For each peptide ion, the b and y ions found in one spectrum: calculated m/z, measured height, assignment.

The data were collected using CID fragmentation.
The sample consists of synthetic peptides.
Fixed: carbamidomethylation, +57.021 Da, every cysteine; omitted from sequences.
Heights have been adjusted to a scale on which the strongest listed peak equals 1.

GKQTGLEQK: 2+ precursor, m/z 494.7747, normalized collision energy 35
    186.124,"0.22" <b2>
    275.171,"0.22" <y2>
    314.182,"0.17" <b3>
    357.693,"0.17" <b7++>
    402.217,"0.50" <y7++>
    404.214,"0.22" <y3>
    415.230,"0.39" <b4>
    466.264,"0.83" <y8++>
    472.251,"1.00" <b5>
    517.298,"0.44" <y4>
    574.320,"0.67" <y5>
    585.336,"0.94" <b6>
    675.367,"0.83" <y6>
    714.378,"0.56" <b7>
    803.426,"1.00" <y7>
    842.437,"0.17" <b8>

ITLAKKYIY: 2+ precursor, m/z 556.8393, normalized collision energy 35
    182.081,"0.11" <y1>
    215.139,"0.27" <b2>
    295.165,"0.11" <y2>
    328.223,"0.03" <b3>
    357.713,"0.02" <y5++>
    393.231,"0.04" <y6++>
    399.260,"0.07" <b4>
    409.760,"0.09" <b7++>
    449.773,"1.00" <y7++>
    458.229,"0.07" <y3>
    466.302,"0.69" <b8++>
    500.297,"0.73" <y8++>
    527.355,"0.04" <b5>
    586.324,"0.17" <y4>
    655.450,"0.10" <b6>
    714.419,"0.27" <y5>
    785.456,"0.40" <y6>
    818.513,"0.34" <b7>
    898.540,"0.44" <y7>
    931.598,"0.24" <b8>
    999.587,"0.06" <y8>

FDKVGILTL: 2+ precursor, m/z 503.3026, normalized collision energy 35
    233.150,"0.63" <y2>
    263.103,"0.26" <b2>
    346.234,"0.51" <y3>
    372.255,"0.13" <y7++>
    387.231,"0.02" <b7++>
    391.198,"0.17" <b3>
    429.768,"0.01" <y8++>
    437.755,"0.71" <b8++>
    459.318,"0.07" <y4>
    490.266,"0.22" <b4>
    516.339,"0.08" <y5>
    547.287,"0.07" <b5>
    615.408,"0.25" <y6>
    660.372,"1.00" <b6>
    743.503,"0.56" <y7>
    773.456,"0.89" <b7>
    858.529,"0.08" <y8>
    874.503,"0.43" <b8>

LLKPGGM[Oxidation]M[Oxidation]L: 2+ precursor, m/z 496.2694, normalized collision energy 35
    227.175,"0.30" <b2>
    279.137,"0.01" <y2>
    355.270,"0.09" <b3>
    357.204,"0.01" <b7++>
    383.185,"0.04" <y7++>
    426.173,"0.02" <y3>
    430.722,"0.22" <b8++>
    439.727,"0.12" <y8++>
    452.323,"0.02" <b4>
    483.194,"0.02" <y4>
    637.268,"0.94" <y6>
    713.401,"0.02" <b7>
    765.363,"1.00" <y7>
    860.437,"0.08" <b8>
    878.447,"0.07" <y8>

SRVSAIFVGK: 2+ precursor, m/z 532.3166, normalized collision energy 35
    204.134,"0.42" <y2>
    244.140,"0.09" <b2>
    303.203,"0.25" <y3>
    307.685,"0.01" <b6++>
    343.209,"0.02" <b3>
    381.219,"0.06" <b7++>
    430.241,"0.03" <b4>
    430.753,"0.02" <b8++>
    450.271,"0.32" <y4>
    459.264,"0.11" <b9++>
    488.801,"0.04" <y9++>
    501.278,"0.07" <b5>
    563.355,"0.04" <y5>
    614.362,"0.43" <b6>
    634.392,"0.04" <y6>
    721.424,"0.07" <y7>
    761.430,"0.75" <b7>
    820.493,"0.11" <y8>
    860.499,"1.00" <b8>
    917.520,"0.77" <b9>